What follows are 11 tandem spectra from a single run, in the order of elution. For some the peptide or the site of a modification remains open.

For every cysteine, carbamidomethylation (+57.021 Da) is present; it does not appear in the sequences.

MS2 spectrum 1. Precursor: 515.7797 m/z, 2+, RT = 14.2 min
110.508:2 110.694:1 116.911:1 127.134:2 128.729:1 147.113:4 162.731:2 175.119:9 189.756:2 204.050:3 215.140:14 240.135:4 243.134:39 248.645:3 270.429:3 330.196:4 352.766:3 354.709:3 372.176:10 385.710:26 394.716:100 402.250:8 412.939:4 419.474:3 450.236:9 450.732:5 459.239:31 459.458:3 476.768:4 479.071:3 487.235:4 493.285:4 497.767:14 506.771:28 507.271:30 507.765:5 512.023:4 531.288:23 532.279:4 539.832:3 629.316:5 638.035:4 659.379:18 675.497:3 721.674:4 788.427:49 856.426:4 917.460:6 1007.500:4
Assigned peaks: 175.119 [y1], 215.140 [a2], 243.134 [b2], 330.196 [y5²⁺], 372.176 [b3], 385.710 [y6-H2O²⁺], 394.716 [y6²⁺], 402.250 [y3], 450.236 [y7-H2O²⁺], 459.239 [y7²⁺], 506.771 [p-H2O²⁺], 507.271 [p-NH3²⁺], 531.288 [y4], 629.316 [b5], 659.379 [y5], 788.427 [y6], 917.460 [y7]
Possible identities:
1. LEEKENIR (secure, 99%)
Formula: C43H75N13O16
Calculated monoisotopic mass: 1029.5455 Da

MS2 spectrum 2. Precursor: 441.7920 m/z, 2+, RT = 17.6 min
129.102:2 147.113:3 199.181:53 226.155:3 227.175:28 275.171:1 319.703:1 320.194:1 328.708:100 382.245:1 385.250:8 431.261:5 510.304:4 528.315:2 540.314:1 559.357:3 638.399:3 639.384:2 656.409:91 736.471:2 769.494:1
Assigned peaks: 129.102 [y1-H2O], 147.113 [y1], 199.181 [a2], 226.155 [int(PK)], 227.175 [b2], 275.171 [y2], 320.194 [y6-NH3²⁺], 328.708 [y6²⁺], 382.245 [int(PKGV)], 385.250 [y7²⁺], 431.261 [y4], 510.304 [int(PKGVQ)], 559.357 [y5], 639.384 [y6-NH3], 656.409 [y6], 736.471 [b7], 769.494 [y7]
Possible identities:
1. LLPKGVQK (secure, 99%)
Formula: C41H75N11O10
Calculated monoisotopic mass: 881.5698 Da

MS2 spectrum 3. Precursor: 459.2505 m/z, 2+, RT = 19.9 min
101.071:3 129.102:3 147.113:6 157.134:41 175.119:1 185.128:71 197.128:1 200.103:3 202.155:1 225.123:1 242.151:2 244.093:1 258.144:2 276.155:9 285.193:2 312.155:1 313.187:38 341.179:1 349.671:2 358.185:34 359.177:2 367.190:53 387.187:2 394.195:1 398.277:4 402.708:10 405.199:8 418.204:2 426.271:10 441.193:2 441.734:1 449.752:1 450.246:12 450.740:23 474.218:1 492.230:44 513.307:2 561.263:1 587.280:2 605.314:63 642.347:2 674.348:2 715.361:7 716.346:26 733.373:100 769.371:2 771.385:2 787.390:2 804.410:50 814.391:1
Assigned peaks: 101.071 [imm. Q], 129.102 [y1-H2O], 147.113 [y1], 157.134 [a2], 185.128 [b2], 200.103 [int(AQ)], 242.151 [int(QL)], 258.144 [y2-H2O], 276.155 [y2], 285.193 [a3], 313.187 [b3], 358.185 [y6-H2O²⁺], 367.190 [y6²⁺], 387.187 [y3-H2O], 394.195 [y7-NH3²⁺], 398.277 [a4], 402.708 [y7²⁺], 405.199 [y3], 426.271 [b4], 450.246 [p-H2O²⁺], 450.740 [p-NH3²⁺], 474.218 [y4-H2O], 492.230 [y4], 513.307 [b5], 605.314 [y5], 642.347 [b6], 715.361 [y6-H2O], 716.346 [y6-NH3], 733.373 [y6], 771.385 [b7], 787.390 [y7-NH3], 804.410 [y7]
Possible identities:
1. LAQLSEEK (secure, 99%)
Formula: C39H68N10O15
Calculated monoisotopic mass: 916.4866 Da

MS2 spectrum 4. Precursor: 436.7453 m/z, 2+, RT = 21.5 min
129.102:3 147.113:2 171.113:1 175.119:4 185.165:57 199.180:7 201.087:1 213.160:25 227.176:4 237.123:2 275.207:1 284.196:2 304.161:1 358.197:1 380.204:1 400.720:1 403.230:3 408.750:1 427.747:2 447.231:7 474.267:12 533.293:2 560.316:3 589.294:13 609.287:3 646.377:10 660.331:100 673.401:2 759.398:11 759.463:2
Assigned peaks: 171.113 [int(VA)], 175.119 [y1], 185.165 [a2], 213.160 [b2], 284.196 [b3], 304.161 [y2], 380.204 [y7²⁺], 403.230 [y3], 474.267 [y4], 589.294 [y5], 660.331 [y6], 759.398 [y7]
Possible identities:
1. LVADAVER (secure, 99%)
Formula: C37H65N11O13
Calculated monoisotopic mass: 871.4763 Da

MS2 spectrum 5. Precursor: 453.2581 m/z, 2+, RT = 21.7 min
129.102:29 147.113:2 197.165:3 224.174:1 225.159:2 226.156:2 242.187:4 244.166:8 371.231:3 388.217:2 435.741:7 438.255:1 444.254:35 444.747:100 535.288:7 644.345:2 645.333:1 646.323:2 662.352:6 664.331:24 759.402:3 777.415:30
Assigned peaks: 129.102 [y1-H2O], 147.113 [y1], 224.174 [b2-H2O], 225.159 [b2-NH3], 226.156 [y2-H2O], 242.187 [b2], 244.166 [y2], 371.231 [b3], 388.217 [y4], 444.254 [p-H2O²⁺], 444.747 [p-NH3²⁺], 535.288 [y5], 644.345 [b6-H2O], 646.323 [y6-H2O], 662.352 [b6], 664.331 [y6], 759.402 [b7], 777.415 [y7]
Possible identities:
1. KLEFGSPK (secure, 99%)
Formula: C42H68N10O12
Calculated monoisotopic mass: 904.5018 Da

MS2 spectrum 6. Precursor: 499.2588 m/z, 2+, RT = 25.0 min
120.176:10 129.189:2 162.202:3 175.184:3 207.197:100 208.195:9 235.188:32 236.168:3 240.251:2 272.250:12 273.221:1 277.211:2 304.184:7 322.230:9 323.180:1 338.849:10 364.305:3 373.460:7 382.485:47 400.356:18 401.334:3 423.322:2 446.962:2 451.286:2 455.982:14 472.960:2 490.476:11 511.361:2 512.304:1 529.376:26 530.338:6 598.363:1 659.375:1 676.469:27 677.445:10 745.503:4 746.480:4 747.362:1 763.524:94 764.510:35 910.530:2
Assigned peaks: -
Possible identities:
1. SFSFEKPR (uncertain, 60%)

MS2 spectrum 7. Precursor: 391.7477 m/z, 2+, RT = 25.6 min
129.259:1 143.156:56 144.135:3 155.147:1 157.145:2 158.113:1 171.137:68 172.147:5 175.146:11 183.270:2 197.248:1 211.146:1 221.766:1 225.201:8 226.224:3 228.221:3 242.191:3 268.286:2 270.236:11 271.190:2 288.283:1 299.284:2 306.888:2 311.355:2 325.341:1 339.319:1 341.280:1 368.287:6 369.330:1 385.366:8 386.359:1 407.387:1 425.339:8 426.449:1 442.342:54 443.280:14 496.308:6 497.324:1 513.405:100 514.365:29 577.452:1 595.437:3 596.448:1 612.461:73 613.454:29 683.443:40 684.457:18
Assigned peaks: -
Possible identities:
1. VAVAGPLR (uncertain, 60%)

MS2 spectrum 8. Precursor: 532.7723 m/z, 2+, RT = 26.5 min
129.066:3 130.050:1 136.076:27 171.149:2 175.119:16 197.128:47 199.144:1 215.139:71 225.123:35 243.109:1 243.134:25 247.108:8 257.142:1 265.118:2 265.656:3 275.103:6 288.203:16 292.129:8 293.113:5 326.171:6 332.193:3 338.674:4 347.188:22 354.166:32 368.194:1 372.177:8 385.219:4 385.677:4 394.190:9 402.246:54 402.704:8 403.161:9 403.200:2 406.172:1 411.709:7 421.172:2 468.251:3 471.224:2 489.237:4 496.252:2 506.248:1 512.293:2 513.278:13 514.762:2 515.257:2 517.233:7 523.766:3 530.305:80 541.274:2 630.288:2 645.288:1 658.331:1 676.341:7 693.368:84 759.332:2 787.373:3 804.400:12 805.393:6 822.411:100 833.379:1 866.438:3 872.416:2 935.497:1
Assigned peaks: 136.076 [imm. Y], 175.119 [y1], 215.139 [a2], 225.123 [b2-H2O], 243.109 [int(QN)], 243.134 [b2], 257.142 [y4-NH3²⁺], 265.118 [int(EY-CO)], 265.656 [y4²⁺], 275.103 [int(EY-H2O)], 288.203 [y2], 292.129 [int(YQ)], 293.113 [int(EY)], 338.674 [y5-NH3²⁺], 347.188 [y5²⁺], 354.166 [b3-H2O], 372.177 [b3], 385.219 [y3-NH3], 402.246 [y3], 402.704 [y6-H2O²⁺], 403.161 [int(EYQ-H2O)], 406.172 [int(YQN)], 411.709 [y6²⁺], 421.172 [int(EYQ)], 468.251 [y7²⁺], 512.293 [y4-H2O], 513.278 [y4-NH3], 517.233 [b4-H2O], 523.766 [p-H2O²⁺], 530.305 [y4], 645.288 [b5-H2O], 676.341 [y5-NH3], 693.368 [y5], 759.332 [b6-H2O], 804.400 [y6-H2O], 822.411 [y6], 872.416 [b7-H2O], 935.497 [y7]
Possible identities:
1. EIEYQNLR (secure, 99%)
Formula: C46H73N13O16
Calculated monoisotopic mass: 1063.5298 Da

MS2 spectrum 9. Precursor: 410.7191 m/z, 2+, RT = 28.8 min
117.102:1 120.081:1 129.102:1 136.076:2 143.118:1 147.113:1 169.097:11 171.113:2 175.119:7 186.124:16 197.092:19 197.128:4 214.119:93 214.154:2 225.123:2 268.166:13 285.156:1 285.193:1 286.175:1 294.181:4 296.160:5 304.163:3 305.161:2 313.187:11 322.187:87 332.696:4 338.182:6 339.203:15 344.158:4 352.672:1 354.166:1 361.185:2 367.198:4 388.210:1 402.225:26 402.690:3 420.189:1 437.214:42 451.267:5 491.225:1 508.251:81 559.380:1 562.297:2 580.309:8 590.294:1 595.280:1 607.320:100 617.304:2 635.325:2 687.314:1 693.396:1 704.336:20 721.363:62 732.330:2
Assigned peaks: 120.081 [imm. F], 143.118 [int(VA-CO)], 171.113 [int(VA)], 175.119 [y1], 186.124 [a2], 197.092 [b2-NH3], 214.119 [b2], 285.156 [int(NVA)], 285.193 [a3], 296.160 [b3-NH3], 304.163 [y5²⁺], 305.161 [y2-NH3], 313.187 [b3], 322.187 [y2], 352.672 [y6-NH3²⁺], 361.185 [y6²⁺], 367.198 [b4-NH3], 420.189 [y3-NH3], 437.214 [y3], 491.225 [y4-NH3], 508.251 [y4], 590.294 [y5-NH3], 607.320 [y5], 704.336 [y6-NH3], 721.363 [y6]
Possible identities:
1. VNVADFR (secure, 99%)
Formula: C36H57N11O11
Calculated monoisotopic mass: 819.4239 Da

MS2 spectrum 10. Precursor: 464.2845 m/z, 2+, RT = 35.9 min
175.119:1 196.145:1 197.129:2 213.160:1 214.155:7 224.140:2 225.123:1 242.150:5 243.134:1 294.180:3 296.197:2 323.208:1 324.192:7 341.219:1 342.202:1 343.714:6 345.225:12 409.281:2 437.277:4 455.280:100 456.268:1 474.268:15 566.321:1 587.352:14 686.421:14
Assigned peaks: 175.119 [y1], 213.160 [int(IV)], 214.155 [a2], 224.140 [b2-H2O], 225.123 [b2-NH3], 242.150 [b2], 243.134 [int(LE)], 294.180 [y5²⁺], 323.208 [b3-H2O], 324.192 [b3-NH3], 341.219 [b3], 342.202 [int(VLE)], 343.714 [y6²⁺], 345.225 [y3], 437.277 [b4-NH3], 455.280 [p-H2O²⁺], 474.268 [y4], 566.321 [b5-NH3], 587.352 [y5], 686.421 [y6]
Possible identities:
1. QIVLEGLR (secure, 99%)
Formula: C41H74N12O12
Calculated monoisotopic mass: 926.5549 Da

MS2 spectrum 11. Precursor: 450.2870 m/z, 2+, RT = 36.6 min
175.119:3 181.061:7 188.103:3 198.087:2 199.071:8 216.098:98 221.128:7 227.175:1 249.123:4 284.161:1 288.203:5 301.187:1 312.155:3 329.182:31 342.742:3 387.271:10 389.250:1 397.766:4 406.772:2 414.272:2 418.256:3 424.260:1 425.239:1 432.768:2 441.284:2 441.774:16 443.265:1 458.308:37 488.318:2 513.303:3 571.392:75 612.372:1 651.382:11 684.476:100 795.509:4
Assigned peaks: 175.119 [y1], 188.103 [a2], 198.087 [b2-H2O], 199.071 [b2-NH3], 216.098 [b2], 227.175 [int(IL)], 288.203 [y2], 301.187 [a3], 312.155 [b3-NH3], 329.182 [b3], 342.742 [y6²⁺], 387.271 [y3], 406.772 [y7²⁺], 424.260 [b4-H2O], 425.239 [b4-NH3], 441.284 [p-H2O²⁺], 441.774 [p-NH3²⁺], 458.308 [y4], 513.303 [b5], 571.392 [y5], 612.372 [b6], 684.476 [y6], 795.509 [y7-NH3]
Possible identities:
1. SQILAVIR (secure, 99%)
Formula: C40H74N12O11
Calculated monoisotopic mass: 898.5600 Da

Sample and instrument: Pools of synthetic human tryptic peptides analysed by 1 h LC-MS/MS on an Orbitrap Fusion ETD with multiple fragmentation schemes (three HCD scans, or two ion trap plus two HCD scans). Conditions of this sample: run type: standard. Fragmentation mode: HCD. The sample consists of synthetic peptides.